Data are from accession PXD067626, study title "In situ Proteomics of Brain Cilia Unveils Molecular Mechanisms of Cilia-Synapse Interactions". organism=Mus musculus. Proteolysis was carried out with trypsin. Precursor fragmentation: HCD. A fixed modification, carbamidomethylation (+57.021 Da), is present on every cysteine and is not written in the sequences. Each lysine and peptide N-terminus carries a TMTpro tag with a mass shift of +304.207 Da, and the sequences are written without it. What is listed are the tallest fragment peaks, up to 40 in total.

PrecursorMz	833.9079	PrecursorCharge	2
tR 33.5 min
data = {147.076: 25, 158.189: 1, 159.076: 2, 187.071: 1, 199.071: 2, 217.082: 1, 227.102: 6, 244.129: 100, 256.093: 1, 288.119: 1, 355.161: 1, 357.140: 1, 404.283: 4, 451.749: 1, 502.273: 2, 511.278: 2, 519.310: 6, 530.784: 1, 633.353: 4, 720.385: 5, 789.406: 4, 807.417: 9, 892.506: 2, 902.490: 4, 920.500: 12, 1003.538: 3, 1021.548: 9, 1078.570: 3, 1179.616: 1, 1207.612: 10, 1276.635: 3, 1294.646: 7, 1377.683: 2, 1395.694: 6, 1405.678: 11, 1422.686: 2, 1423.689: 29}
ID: VDNSSLTGESEPQ (prob. 0.99)
Mods: only the fixed ones
Elemental formula: C62[13C]7H112N16[15N]2O29
Explained intensity: 95%
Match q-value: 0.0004
Neutral mass: 1665.801 Da
Marked peaks: y2 = 244.129, b11 = 1423.689, y1 = 147.076, b6 = 920.500, b11-H2O = 1405.678, b9 = 1207.612, b7 = 1021.548, b5 = 807.417, b10 = 1294.646, b2 = 519.310, a11 = 1395.694, y2-NH3 = 227.102, b4 = 720.385, b5-H2O = 789.406, b1 = 404.283, b6-H2O = 902.490, b3 = 633.353, b8 = 1078.570, b7-H2O = 1003.538, b10-H2O = 1276.635, a6 = 892.506, int. ES-H2O = 199.071, int. TG = 159.076, int. TGE = 288.119, a9 = 1179.616, y3-H2O = 355.161, int. GE = 187.071, int. ES = 217.082